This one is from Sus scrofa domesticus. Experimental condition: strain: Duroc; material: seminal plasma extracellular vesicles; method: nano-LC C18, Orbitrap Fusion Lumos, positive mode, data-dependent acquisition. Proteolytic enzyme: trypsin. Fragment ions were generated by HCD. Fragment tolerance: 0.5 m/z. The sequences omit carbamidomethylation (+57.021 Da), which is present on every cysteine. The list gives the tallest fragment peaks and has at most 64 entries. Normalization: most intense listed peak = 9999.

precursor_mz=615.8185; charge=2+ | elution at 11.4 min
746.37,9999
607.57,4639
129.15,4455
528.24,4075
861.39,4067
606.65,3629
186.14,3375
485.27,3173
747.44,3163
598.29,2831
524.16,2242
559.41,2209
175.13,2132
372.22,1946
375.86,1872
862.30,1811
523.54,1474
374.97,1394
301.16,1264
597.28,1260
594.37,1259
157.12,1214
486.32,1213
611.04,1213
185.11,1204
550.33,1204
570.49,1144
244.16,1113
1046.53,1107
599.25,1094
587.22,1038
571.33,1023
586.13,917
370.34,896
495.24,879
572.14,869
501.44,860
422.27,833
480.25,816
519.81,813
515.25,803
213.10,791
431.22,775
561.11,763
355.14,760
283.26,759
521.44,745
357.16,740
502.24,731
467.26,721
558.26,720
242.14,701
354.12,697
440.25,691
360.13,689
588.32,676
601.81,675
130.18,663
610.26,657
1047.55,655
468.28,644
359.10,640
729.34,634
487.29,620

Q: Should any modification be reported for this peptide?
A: No modification to report.

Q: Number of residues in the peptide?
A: Residues: 11.

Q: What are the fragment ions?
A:
175.13: y1 +R
422.27: y3 +CS
550.33: y4 +Q
746.37: y6 +PV
861.39: y7 +D
431.22: y7 2+
495.24: y8 2+ +K
1046.53: y9 +G
559.41: y10 2+ +A
185.11: b2 +LA
242.14: b3 +G
370.34: b4 +K
485.27: b5 +D
244.16: y2-H2O
729.34: y6-NH3
467.26: b5-H2O
157.12: a2 or y1-H2O
606.65: p-H2O 2+
486.32: b5 isotope
747.44: y6 isotope
862.30: y7 isotope
1047.55: y9 isotope

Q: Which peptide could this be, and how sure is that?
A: LAGKDPVQCSR
Assignment confidence: secure

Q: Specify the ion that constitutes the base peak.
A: m/z 746.37 is labelled y6, which refers to the last 6 residues (PVQCSR), charge 1+.

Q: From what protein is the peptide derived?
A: Parkinson disease protein 7 homolog (PARK7, Q0R678), residues 38 to 48.